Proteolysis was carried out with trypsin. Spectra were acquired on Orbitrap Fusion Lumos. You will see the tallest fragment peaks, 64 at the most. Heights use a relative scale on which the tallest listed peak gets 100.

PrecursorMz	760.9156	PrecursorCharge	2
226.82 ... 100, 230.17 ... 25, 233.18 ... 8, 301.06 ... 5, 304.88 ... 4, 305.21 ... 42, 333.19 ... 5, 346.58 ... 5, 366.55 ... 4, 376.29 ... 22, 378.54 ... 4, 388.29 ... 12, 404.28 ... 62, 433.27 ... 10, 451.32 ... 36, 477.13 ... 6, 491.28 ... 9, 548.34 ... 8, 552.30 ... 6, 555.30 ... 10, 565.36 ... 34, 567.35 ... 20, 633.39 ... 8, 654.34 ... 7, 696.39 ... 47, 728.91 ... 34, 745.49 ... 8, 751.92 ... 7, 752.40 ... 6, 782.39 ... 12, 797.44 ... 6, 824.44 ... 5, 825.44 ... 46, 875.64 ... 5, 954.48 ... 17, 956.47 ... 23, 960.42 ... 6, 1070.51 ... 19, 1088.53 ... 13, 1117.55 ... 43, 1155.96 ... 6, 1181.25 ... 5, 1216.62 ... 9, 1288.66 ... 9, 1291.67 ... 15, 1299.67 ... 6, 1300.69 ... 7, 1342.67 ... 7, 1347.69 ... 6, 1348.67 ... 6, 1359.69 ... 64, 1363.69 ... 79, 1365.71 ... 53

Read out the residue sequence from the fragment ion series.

With a charge of 2+, the precursor at m/z 760.9156 amounts to 1519.817 Da as a neutral molecule.

y ladder, read from the C-terminal end, beginning with water plus a proton (19.018):
y1 451.32: +432.30 = K(+304.21)
y2 565.36: +114.04 = N
y ion 954.48: +389.12 = residues left unassigned
y ion 1117.55: +163.07 = Y
What remains between the final y ion and the whole peptide (MH+)? 403.27 = V with the terminal +304.21

b series, N-terminal residue first, counted from a proton (1.007):
b1 404.28: +403.27 = V with the terminal +304.21
b2 567.35: +163.07 = Y
b3 696.39: +129.04 = E
b4 825.44: +129.05 = E
b5 956.47: +131.03 = M
b6 1070.51: +114.04 = N
Final b -> MH+ less water: 432.30 = K(+304.21)

Matched peptide: (+304.21)-VYEEMNK(+304.21). Calculated mass: 1519.820 Da.

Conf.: 99%
Peaks accounted for:
305.21: tag ion
376.29: a1
404.28: b1
451.32: y1
548.34: y2-NH3
565.36: y2
567.35: b2
696.39: b3
751.92: parent-H2O^2
752.40: parent-NH3^2
825.44: b4
954.48: y5
956.47: b5
1070.51: b6
1117.55: y6